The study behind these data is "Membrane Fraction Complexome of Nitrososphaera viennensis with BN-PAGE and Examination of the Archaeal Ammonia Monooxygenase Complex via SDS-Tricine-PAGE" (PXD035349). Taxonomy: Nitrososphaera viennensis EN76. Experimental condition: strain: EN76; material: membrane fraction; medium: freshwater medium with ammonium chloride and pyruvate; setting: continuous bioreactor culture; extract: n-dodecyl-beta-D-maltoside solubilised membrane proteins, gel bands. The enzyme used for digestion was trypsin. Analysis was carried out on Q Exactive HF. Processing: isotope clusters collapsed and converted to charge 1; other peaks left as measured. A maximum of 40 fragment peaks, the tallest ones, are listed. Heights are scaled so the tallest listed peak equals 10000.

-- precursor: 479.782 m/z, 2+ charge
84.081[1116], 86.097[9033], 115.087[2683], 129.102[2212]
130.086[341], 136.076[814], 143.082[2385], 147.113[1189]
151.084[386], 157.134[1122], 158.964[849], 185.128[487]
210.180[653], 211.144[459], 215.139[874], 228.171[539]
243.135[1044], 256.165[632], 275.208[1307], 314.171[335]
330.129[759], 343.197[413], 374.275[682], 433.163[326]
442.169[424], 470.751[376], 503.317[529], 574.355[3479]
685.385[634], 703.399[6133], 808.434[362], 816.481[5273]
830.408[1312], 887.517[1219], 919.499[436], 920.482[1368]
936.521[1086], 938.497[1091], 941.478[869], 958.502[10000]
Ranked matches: {"AAIEAEVKK": 0.99}
PTMs: none | Bond coverage: 8 of 8 | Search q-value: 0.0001 | Species: Nitrososphaera viennensis | Neutral mass: 957.549 Da
Assigned peaks: {"imm(K-NH3)": 84.08, "imm(L/I)": 86.10, "a2": 115.09, "y1-H2O": 129.10, "y1-NH3": 130.09, "b2": 143.08, "y1": 147.11, "int(AI-CO)": 157.13, "int(AI)": 185.13, "int(IE-CO)": 215.14, "a3": 228.17, "int(IE)": 243.14, "b3": 256.17, "y2": 275.21, "int(AIE)": 314.17, "int(EAE)": 330.13, "y6-H2O++": 343.20, "y3": 374.28, "y4": 503.32, "y5": 574.36, "y6-H2O": 685.39, "y6": 703.40, "y7": 816.48, "y8": 887.52}